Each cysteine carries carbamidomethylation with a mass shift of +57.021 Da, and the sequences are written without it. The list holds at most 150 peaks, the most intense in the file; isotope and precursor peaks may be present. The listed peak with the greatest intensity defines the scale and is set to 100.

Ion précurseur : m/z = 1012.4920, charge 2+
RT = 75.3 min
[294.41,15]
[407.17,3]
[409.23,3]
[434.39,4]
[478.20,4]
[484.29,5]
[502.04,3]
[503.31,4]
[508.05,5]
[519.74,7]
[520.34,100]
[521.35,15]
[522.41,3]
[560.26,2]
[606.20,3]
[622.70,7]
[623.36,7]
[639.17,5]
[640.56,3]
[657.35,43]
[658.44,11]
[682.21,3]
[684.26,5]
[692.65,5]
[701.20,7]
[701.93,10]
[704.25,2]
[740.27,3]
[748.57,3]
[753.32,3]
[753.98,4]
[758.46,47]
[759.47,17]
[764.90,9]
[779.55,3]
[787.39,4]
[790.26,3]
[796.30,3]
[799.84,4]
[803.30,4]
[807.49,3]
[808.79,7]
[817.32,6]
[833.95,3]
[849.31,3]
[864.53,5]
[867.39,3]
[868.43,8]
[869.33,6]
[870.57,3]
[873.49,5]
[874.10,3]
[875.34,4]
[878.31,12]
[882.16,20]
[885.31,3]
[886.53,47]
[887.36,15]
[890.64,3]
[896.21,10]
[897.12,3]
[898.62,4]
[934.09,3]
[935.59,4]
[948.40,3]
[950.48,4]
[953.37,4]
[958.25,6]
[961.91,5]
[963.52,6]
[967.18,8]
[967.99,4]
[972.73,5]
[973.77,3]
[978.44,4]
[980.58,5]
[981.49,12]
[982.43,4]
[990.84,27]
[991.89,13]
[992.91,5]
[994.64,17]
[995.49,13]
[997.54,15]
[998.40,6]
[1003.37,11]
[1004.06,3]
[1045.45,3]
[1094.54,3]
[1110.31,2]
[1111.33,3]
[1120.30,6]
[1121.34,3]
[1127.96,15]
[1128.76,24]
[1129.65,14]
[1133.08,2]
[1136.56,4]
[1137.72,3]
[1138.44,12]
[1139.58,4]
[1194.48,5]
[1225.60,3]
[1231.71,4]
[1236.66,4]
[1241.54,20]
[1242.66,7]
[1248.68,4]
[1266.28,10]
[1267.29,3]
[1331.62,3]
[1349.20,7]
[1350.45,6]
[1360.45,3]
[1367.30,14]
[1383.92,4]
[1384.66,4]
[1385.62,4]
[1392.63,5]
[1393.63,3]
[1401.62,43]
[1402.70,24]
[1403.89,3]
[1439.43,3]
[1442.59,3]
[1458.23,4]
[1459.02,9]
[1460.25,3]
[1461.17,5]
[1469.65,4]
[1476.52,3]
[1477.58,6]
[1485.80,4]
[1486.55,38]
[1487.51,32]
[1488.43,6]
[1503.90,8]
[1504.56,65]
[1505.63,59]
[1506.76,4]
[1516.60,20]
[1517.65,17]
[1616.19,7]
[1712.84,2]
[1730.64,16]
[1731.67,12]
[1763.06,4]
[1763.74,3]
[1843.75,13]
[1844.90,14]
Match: TCFVDCLIEQTHPEIR(+6.02) (99%)
Elemental formula: C80[13C]6H136N24O28S2
Protein's organism: Mus musculus
Measured neutral mass: 2022.969 Da
Order not fixed by the main ion series: T1-C2, I8-E9, P13-E14
Identified fragments:
mz,ion
520.34,y4
1504.56,b12
1505.63,b12 13C
758.46,y6
886.53,y7
657.35,y5
1401.62,y11
1486.55,b12-H2O
1487.51,b12-H2O 13C
1128.76,y9
1402.70,y11 13C
1241.54,y10
1516.60,y12
882.16,y14²⁺
1517.65,y12 13C
759.47,y6 13C
1730.64,b14
997.54,y8-H2O
294.41,y2
887.36,y7 13C
521.35,y4 13C
1129.65,y9 13C
1844.90,b15 13C
1843.75,b15
878.31,b7-H2O
1138.44,b9
1731.67,b14 13C
981.49,a8
1003.37,prec-H2O²⁺
658.44,y5 13C
896.21,b7
1266.28,b10
868.43,a7 or y7-H2O
623.36,b5
1242.66,y10 13C
1350.45,b11-NH3
1384.66,y11-NH3
503.31,y4-NH3
1385.62,y11-NH3 13C
1139.58,b9 13C
1267.29,b10 13C
897.12,b7 13C
409.23,b3
1712.84,b14-H2O

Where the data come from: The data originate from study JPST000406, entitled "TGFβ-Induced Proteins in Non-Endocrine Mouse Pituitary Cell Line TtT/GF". The biological source of the sample is Mus musculus. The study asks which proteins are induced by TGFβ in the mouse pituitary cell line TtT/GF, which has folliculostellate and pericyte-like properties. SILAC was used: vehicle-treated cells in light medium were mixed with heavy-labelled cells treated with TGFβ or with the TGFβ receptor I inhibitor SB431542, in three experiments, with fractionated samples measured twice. The sample: strain: TtT/GF; material: cultured cells; silac mix: vehicle (light) and SB431542 TGFβ receptor I inhibitor (heavy); fraction: fraction 4. Proteins were subjected to digestion with trypsin. Mass spectrometer used: LTQ Orbitrap. Low-resolution MS/MS; allow 0.5 m/z on fragment masses.